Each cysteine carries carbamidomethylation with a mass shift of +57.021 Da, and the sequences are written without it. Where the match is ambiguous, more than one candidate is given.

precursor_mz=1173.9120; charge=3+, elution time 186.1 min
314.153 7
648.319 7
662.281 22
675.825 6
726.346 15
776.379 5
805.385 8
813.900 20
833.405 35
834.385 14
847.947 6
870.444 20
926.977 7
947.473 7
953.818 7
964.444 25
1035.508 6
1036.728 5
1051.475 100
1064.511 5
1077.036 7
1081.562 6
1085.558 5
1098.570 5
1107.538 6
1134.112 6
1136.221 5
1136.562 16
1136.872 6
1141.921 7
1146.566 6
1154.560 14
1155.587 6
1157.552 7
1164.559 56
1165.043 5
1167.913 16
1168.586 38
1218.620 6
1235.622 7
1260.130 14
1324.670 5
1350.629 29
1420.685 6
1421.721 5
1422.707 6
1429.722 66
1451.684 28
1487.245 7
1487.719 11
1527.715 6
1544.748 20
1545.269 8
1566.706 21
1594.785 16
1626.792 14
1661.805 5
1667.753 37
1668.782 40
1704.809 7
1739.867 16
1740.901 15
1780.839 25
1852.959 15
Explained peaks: 648.319 = y5; 776.379 = y6; 833.405 = y7; 964.444 = y8; 1051.475 = y9; 1164.559 = y10; 1350.629 = y11; 675.825 = y11++; 1451.684 = y12; 726.346 = y12++; 1566.706 = y13; 1667.753 = y14; 834.385 = y14++; 1780.839 = y15; 947.473 = y16++; 1260.130 = y23++; 1324.670 = y24++; 1429.722 = y26++; 1487.245 = y27++; 1594.785 = y29++; 1136.221 = y31+++; 662.281 = b6; 1527.715 = b15; 1626.792 = b16; 813.900 = b16++; 1739.867 = b17; 870.444 = b17++; 1852.959 = b18; 926.977 = b18++; 1085.558 = b21++; 1146.566 = y10-H2O; 314.153 = b3-H2O; 805.385 = b16-NH3++; 1077.036 = b21-NH3++; 1167.913 = p-H2O+++; 1136.562 = y31+++ isotope
Leading candidate: LSMTNDPLEAARGGNVLITDTWISMGQEDEKK, probability 99%
Mods: none; Mass error: +3.4 ppm; Explained intensity: 72%; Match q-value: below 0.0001; Taxon: Mus musculus; Precursor neutral mass: 3518.714 Da

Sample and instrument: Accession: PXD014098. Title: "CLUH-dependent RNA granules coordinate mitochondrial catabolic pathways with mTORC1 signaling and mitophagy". Sample from Mus musculus. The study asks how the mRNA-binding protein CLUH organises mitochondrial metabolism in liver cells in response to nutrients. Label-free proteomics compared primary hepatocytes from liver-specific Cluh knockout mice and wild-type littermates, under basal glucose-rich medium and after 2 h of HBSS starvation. Proteins extracted in 4% SDS, acetone precipitated, reduced/alkylated, LysC/trypsin digested, SDB-RPS StageTip desalted; Easy nLC 1000 with 50 cm C18 column, 240 min gradient, Q Exactive Plus DDA top10 HCD; MaxQuant LFQ. Experimental condition: material: primary hepatocytes; genotype: liver-specific Cluh knockout. Digestion of the proteins employed trypsin. The fragments were produced by HCD.